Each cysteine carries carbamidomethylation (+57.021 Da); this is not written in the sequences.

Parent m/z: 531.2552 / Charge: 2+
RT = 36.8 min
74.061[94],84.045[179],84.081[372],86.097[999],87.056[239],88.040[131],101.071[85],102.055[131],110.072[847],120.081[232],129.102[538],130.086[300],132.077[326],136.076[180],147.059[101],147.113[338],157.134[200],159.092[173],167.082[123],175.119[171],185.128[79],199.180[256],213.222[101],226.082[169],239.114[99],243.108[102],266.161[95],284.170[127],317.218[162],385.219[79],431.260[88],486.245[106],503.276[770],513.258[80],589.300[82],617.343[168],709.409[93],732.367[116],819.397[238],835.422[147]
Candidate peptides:
1. NQSDWNGLK (very high)
Calculated mass: 1060.4938 Da | Precursor mass error: +2.0 ppm | Intensity explained: 49% | Backbone bonds with an ion: 6 of 8 | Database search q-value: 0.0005 | Source protein: Uncharacterized protein (DPMN_165469, A0A9D4EVD6) | Protein's organism: Dreissena polymorpha | Precursor neutral mass: 1060.496 Da
Fragment matches:
ion	m/z
imm(Q-NH3)	84.045
imm(K-NH3)	84.081
imm(L/I)	86.097
a1	87.056
imm(D)	88.040
imm(Q)	101.071
y1-H2O	129.102
y1-NH3	130.086
y1	147.113
imm(W)	159.092
b2-NH3	226.082
b2	243.108
y3	317.218
y4	431.260
y5	617.343
y6	732.367
y7	819.397

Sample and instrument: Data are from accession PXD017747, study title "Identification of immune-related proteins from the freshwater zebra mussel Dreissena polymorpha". Origin (species): Dreissena polymorpha. Digestion enzyme: trypsin. Note that the instrument was Q Exactive HF.